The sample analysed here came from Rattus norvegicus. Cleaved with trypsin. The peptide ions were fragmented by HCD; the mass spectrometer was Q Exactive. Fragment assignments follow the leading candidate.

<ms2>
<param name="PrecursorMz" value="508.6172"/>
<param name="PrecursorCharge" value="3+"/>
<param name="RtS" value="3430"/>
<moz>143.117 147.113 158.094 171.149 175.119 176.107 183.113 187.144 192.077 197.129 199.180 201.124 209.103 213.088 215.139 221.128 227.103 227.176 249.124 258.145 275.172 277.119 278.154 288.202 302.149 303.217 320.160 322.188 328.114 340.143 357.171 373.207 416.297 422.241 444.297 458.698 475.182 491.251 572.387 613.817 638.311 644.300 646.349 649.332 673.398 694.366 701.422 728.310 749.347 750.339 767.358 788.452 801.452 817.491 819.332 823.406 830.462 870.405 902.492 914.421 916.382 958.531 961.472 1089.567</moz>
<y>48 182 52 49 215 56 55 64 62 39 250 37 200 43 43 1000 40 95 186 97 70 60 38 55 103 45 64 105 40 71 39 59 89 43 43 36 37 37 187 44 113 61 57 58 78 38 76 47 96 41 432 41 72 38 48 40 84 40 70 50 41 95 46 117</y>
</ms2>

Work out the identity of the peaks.
147.11 y1 +K; 303.22 y2 +R; 416.30 y3 +I; 572.39 y5 +GV; 701.42 y6 +E; 830.46 y7 +E; 958.53 y8 +Q; 1089.57 y9 +M; 613.82 y10^2 +H; 649.33 y11^2 +A; 227.18 b2 +LL; 694.37 b6; 823.41 b7 +E; 199.18 a2; 322.19 internal LAH; 340.14 internal AHM

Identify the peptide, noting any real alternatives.
LLAHMQEEGVIRK
Est. probability: 99%
Runners-up: none

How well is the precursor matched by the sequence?
The mass error is +0.5 ppm, as the calculated m/z is 508.6169.

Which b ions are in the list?
b2, b6 and b7.